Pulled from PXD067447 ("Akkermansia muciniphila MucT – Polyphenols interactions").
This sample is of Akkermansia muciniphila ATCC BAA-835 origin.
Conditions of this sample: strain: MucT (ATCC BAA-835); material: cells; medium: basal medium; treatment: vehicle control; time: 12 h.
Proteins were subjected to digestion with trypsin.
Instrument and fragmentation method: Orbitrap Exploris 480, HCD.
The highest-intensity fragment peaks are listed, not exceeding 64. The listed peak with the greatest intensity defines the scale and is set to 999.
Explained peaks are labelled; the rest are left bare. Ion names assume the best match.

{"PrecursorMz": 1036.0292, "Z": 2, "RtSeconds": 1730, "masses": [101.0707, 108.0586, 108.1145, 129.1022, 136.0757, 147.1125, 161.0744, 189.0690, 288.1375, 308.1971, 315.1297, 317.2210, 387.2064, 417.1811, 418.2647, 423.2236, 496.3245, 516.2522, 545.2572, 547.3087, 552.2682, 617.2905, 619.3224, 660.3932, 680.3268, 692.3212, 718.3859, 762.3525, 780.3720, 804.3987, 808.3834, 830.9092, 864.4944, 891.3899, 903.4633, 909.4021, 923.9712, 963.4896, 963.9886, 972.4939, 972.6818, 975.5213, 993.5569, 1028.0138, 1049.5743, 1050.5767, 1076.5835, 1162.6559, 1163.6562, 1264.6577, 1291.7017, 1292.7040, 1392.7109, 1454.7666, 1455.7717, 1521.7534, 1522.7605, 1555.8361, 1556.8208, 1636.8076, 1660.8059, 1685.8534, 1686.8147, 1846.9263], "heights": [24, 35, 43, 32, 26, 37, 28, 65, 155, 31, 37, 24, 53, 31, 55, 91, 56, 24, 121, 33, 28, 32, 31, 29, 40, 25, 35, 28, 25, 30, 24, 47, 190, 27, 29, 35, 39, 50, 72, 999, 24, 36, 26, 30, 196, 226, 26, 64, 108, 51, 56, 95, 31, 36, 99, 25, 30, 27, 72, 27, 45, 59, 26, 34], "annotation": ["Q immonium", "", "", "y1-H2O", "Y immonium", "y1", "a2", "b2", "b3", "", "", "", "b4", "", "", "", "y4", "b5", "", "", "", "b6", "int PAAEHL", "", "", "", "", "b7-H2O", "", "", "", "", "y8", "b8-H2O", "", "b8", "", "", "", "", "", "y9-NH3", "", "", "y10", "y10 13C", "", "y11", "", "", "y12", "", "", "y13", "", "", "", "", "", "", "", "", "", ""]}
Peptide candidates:
1. GMVVETYEIGQPAAEHLVK [0.99]
Formula: C92H147N23O29S; Calculated mass: 2070.0456 Da; Precursor mass error: -0.8 ppm; Explained intensity: 34%; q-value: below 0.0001; Protein match: DUF302 domain-containing protein (Amuc_1196, B2URD6); Species: Akkermansia muciniphila; Observed mass: 2070.044 Da